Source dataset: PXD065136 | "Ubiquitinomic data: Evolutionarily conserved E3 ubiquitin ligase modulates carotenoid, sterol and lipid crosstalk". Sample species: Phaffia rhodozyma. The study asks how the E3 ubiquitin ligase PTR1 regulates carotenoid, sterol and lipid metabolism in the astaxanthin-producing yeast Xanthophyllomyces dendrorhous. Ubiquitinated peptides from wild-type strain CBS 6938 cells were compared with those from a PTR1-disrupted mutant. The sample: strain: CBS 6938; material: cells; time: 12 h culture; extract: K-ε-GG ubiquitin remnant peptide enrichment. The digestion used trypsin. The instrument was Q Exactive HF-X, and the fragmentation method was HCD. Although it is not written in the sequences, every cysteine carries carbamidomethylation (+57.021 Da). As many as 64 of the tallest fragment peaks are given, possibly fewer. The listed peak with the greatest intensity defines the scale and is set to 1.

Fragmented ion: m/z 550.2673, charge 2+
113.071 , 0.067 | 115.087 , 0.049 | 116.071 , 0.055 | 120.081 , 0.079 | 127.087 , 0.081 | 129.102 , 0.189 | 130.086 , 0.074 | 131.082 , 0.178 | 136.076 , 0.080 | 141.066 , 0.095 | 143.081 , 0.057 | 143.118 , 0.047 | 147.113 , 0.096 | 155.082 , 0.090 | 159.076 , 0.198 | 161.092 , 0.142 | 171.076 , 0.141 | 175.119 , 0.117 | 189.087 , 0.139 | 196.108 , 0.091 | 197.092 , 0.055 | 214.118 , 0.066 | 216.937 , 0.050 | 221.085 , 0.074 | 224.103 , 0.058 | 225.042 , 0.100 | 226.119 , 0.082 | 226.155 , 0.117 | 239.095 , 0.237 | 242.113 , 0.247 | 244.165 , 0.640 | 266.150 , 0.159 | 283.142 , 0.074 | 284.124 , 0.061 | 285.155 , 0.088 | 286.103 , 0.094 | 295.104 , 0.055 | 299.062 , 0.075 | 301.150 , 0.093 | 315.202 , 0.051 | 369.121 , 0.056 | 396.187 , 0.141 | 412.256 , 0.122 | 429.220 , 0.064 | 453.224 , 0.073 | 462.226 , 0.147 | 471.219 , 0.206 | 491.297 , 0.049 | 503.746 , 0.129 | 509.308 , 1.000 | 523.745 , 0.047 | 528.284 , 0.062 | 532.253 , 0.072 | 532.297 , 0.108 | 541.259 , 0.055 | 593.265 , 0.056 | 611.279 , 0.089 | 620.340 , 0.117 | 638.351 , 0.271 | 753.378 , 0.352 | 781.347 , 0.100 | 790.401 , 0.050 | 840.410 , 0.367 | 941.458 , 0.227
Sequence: GTTSDEPPAPK
Match probability: 99%
Alternatives: none in contention
Monoisotopic mass: 1098.5193 Da
Matched intensity: 60%
Bonds covered: 9 of 10
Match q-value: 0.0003
Protein: Eukaryotic translation initiation factor 3 subunit C (NIP1, A0A0F7SM04)
Position in protein: 247-257
Stretches of unproven order: G1-T2
Labelled peaks: 509.308 -> y5 | 244.165 -> y2 | 840.410 -> y8 | 753.378 -> y7 | 638.351 -> y6 | 242.113 -> b3-H2O | 941.458 -> y9 | 159.076 -> b2 | 129.102 -> y1-H2O | 131.082 -> a2 | 266.150 -> int. PPA | 462.226 -> y9-H2O++ | 161.092 -> int. TS-CO | 171.076 -> int. TS-H2O | 189.087 -> int. TS | 412.256 -> y4 | 226.155 -> y2-H2O | 620.340 -> y6-H2O | 147.113 -> y1 | 141.066 -> b2-H2O | 130.086 -> y1-NH3 | 541.259 -> prec-H2O++ | 315.202 -> y3